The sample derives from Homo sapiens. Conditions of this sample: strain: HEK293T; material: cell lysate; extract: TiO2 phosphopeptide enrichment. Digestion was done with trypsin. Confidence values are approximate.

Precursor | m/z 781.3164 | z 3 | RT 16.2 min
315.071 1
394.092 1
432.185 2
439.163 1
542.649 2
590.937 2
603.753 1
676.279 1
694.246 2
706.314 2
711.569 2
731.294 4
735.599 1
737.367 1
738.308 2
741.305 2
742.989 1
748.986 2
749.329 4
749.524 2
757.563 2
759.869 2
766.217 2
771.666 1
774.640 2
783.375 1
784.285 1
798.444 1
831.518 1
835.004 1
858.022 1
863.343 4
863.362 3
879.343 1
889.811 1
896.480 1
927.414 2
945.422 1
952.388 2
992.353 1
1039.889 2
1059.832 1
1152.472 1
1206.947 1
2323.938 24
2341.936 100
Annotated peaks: 863.362 = y(7), 432.185 = y(7)(2+), 952.388 = y(16)(2+), 439.163 = b(3), 731.294 = b(12)-18(2+), 2341.936 = prec
Best match: EKT(ph)PSPKEEDEEPES(ph)PPEK
Posterior probability: 40%
Other contenders: EKT(ph)PS(ph)PKEEDEEPESPPEK, probability 20%
The peaks do not settle the modification site.